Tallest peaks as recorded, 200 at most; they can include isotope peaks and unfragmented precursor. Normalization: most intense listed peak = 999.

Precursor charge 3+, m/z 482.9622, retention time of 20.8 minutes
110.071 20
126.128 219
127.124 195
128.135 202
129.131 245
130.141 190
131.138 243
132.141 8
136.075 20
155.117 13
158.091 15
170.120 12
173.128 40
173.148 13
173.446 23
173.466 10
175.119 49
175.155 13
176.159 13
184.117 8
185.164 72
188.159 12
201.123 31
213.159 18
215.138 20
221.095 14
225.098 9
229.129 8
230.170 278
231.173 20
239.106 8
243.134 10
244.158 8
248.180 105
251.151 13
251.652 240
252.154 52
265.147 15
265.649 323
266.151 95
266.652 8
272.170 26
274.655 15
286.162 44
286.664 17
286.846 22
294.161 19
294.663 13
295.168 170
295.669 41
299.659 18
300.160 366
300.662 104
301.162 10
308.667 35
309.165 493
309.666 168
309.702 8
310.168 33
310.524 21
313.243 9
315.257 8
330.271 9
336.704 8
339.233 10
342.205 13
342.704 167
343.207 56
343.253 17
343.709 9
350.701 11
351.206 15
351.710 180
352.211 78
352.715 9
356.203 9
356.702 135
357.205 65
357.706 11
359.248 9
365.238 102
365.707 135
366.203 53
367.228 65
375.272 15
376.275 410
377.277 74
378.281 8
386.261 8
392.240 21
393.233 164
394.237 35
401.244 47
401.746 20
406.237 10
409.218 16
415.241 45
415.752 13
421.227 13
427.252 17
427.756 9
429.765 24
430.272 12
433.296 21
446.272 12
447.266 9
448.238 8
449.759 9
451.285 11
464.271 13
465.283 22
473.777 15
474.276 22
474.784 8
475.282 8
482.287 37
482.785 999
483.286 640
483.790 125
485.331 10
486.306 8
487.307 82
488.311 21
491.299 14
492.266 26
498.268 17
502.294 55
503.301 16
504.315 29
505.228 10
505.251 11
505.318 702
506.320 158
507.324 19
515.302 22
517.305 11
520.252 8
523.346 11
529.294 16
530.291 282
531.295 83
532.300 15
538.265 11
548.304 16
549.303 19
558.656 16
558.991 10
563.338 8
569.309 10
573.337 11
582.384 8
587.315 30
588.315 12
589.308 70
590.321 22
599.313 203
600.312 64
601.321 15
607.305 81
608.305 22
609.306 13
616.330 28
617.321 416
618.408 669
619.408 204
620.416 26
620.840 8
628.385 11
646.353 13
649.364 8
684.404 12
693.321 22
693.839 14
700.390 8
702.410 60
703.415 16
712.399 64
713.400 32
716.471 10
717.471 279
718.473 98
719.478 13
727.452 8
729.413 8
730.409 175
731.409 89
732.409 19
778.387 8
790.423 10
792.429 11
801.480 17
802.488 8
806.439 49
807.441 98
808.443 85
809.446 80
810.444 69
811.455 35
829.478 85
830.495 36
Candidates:
  [TMT6plex]-YHSLVIEK[TMT6plex], probability 99%
Molecular formula: C62[13C]8H113N13[15N]2O17 | Monoisotopic mass: 1445.8648 Da | Precursor error: -0.0 ppm | Intensity explained: 56%
Matched peaks:
ion	m/z
y1	376.275
y2	505.318
y3++	309.702
y4	717.471
b1	393.233
b2	530.291
b2++	265.649
b3	617.321
b3++	309.165
b4	730.409
b4++	365.707
b5	829.478
b5++	415.241
y1-NH3	359.248
y2-H2O	487.307
y2-H2O++	244.158
b3-H2O	599.313
b3-H2O++	300.160
b4-H2O	712.399
b4-H2O++	356.702
b5-H2O++	406.237
a1	365.238
a2	502.294
a4	702.410
a5	801.480
internal SL-CO	173.128
internal LV-CO	185.164
internal SL	201.123
internal LV	213.159
internal IE-CO	215.138
internal HS	225.098
internal IE	243.134
Imm-H	110.071
Imm-Y	136.075
tag ion	230.170
tag reporter	126.128
tag reporter	127.124
tag reporter	128.135
tag reporter	129.131
tag reporter	130.141
tag reporter	131.138
tag reporter 13C	132.141
tag ion 13C	231.173
b2++ 13C	266.151
b2++ 13C2	266.652
b3-H2O++ 13C	300.662
b3-H2O++ 13C2	301.162
b3++ 13C	309.666
b3++ 13C2	310.168
b4-H2O++ 13C	357.205
b4-H2O++ 13C2	357.706
y1 13C	377.277
y1 13C2	378.281
b1 13C	394.237
y2-H2O 13C	488.311
a2 13C	503.301
y2 13C	506.320
y2 13C2	507.324
b2 13C	531.295
b2 13C2	532.300
b3-H2O 13C	600.312
a4 13C	703.415
b4-H2O 13C	713.400
y4 13C	718.473
y4 13C2	719.478
b4 13C	731.409
b4 13C2	732.409
a5 13C	802.488

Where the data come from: Sample origin: Arabidopsis thaliana. Sample conditions: material: seedling. Digest: trypsin. The mass spectrometer used was Q Exactive, with HCD as the fragmentation method.